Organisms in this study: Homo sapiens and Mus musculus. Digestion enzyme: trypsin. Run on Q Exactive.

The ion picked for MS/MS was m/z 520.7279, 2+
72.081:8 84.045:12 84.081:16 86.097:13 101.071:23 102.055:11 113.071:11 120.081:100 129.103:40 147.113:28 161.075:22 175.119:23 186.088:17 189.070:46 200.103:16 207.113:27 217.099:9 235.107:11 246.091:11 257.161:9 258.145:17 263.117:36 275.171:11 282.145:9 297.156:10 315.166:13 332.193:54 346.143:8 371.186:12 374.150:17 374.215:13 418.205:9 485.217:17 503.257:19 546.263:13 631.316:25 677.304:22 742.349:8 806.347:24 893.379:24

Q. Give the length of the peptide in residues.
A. 8 amino acid residues.

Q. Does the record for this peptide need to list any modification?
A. No modifications to list.

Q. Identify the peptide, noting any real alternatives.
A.
- FSEMQNER (almost certain, 99%)

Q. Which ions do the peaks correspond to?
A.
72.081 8 n/a
84.045 12 imm(E-H2O)
84.081 16 n/a
86.097 13 n/a
101.071 23 imm(Q)
102.055 11 imm(E)
113.071 11 n/a
120.081 100 imm(F)
129.103 40 n/a
147.113 28 n/a
161.075 22 n/a
175.119 23 y1
186.088 17 n/a
189.070 46 n/a
200.103 16 n/a
207.113 27 a2
217.099 9 b2-H2O
235.107 11 b2
246.091 11 n/a
257.161 9 n/a
258.145 17 n/a
263.117 36 n/a
275.171 11 n/a
282.145 9 n/a
297.156 10 n/a
315.166 13 n/a
332.193 54 n/a
346.143 8 b3-H2O
371.186 12 n/a
374.150 17 int(MQN)
374.215 13 n/a
418.205 9 y3
485.217 17 n/a
503.257 19 n/a
546.263 13 y4
631.316 25 n/a
677.304 22 y5
742.349 8 n/a
806.347 24 y6
893.379 24 y7

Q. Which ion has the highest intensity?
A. The peak at m/z 120.081 comes from imm(F), that is, the immonium ion of phenylalanine.

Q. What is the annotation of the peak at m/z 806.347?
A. The ion observed at m/z 806.347 is y6. It represents the last 6 residues (EMQNER), charge 1+.